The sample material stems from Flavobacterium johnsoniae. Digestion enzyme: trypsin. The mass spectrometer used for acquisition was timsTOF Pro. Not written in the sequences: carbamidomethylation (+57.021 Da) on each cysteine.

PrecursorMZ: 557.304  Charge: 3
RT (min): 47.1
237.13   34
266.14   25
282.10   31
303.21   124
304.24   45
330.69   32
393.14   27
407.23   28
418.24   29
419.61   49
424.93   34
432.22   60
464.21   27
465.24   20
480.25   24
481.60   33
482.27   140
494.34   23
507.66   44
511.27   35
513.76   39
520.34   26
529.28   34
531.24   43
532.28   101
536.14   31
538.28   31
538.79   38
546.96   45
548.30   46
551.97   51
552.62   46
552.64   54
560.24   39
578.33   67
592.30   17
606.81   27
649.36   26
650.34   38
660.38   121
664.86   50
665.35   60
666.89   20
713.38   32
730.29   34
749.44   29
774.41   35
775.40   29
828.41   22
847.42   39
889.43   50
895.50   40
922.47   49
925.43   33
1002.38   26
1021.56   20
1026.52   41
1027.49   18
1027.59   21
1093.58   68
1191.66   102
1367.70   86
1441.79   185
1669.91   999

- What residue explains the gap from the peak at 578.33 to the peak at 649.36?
  Peak-to-peak difference 71.03; matches alanine (A), residue mass 71.04.

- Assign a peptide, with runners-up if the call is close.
  DIIHVAVFDKNDKR
Probability correct: 99%

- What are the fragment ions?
  303.21 [y(2)] | 418.24 [y(3)] | 532.28 [y(4)] | 660.38 [y(5)] | 330.69 [y(5) 2+] | 775.40 [y(6)] | 922.47 [y(7)] | 511.27 [y(8) 2+] | 1191.66 [y(10)] | 664.86 [y(11) 2+] | 1441.79 [y(12)] | 578.33 [b(5)] | 649.36 [b(6)] | 895.50 [b(8)] | 1367.70 [b(12)] | 538.28 [y(9)-NH3 2+] | 1669.91 [parent]

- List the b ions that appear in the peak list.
  b5, b6, b8 and b12.